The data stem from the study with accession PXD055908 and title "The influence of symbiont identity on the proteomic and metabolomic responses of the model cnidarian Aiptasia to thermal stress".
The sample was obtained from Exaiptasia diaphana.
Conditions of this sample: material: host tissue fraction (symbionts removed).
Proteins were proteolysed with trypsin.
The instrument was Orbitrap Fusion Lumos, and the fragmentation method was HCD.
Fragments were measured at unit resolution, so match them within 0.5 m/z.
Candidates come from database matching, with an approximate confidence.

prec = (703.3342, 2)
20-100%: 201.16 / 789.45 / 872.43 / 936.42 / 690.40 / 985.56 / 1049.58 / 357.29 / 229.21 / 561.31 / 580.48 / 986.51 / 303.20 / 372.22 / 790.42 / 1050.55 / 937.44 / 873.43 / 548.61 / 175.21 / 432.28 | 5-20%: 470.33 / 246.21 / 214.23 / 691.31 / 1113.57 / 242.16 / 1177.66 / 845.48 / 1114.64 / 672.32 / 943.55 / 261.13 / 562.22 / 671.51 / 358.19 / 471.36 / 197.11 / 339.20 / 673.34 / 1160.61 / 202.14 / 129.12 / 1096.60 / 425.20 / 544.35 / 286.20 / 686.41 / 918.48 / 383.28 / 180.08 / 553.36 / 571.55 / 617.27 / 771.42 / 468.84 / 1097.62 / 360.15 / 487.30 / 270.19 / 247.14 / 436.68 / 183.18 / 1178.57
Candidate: DLQLM[Oxidation]VEEEQR, secure
PTMs: oxidation on M5 | Formula: C57H96N16O23S | Theoretical neutral mass: 1404.6555 Da | Matched intensity: 62% | Bonds covered: 9 of 10 | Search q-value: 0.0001 | Order not fixed by the main ion series: D1-L2
Marked peaks:
a2+ 201.16
y6+ 789.45
y7+ 936.42
y5+ 690.40
y8+ 1049.58
b3+ 357.29
b2+ 229.21
y4+ 561.31
y2+ 303.20
y6+ M+1 790.42
y8+ M+1 1050.55
y7+ M+1 937.44
y1+ 175.21
y3+ 432.28
b4+ 470.33
y5+ M+1 691.31
y9+ 1177.66
b7+ 845.48
y5-H2O+ 672.32
y4+ M+1 562.22
b3+ M+1 358.19
b3-H2O+ 339.20
y9-NH3+ 1160.61
y4-NH3+ 544.35
y2-NH3+ 286.20
y7-H2O+ 918.48
b5+ 617.27
y6-H2O+ 771.42
y7++ 468.84
y9+ M+1 1178.57